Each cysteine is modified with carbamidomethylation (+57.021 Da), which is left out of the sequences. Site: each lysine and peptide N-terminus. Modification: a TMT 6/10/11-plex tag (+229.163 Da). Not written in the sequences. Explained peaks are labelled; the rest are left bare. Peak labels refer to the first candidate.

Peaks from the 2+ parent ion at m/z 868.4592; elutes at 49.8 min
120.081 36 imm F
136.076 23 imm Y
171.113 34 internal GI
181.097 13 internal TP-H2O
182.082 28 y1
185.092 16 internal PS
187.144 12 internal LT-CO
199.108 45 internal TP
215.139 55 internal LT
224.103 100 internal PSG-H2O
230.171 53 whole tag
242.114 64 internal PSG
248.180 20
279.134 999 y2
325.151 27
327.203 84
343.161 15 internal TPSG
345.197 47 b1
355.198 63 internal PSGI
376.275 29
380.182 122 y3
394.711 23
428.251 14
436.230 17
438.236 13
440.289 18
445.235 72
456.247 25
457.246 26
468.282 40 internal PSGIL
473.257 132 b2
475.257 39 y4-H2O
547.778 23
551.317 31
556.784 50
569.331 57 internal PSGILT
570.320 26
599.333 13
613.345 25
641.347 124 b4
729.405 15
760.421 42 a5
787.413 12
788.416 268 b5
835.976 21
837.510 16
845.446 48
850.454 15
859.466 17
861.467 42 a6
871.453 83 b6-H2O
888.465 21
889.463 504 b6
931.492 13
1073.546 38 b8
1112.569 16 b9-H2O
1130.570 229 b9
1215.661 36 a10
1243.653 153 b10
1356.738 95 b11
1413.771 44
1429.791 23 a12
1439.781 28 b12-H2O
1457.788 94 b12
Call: DQPAFTPSGILTPY (firm, 99%)
Chemical formula: C78[13C]4H123N16[15N]O24; Explained intensity: 83%; Neutral mass: 1734.904 Da; Specificity: one end was not made by the enzyme

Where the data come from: The specimen is from Rattus norvegicus. Recorded for this sample: material: adenohypophysis; multiplexed conditions: negative control and GnRH (gonadorelin) treated. Proteins were proteolysed with trypsin. MS2 spectra: HCD, acquired on Q Exactive HF.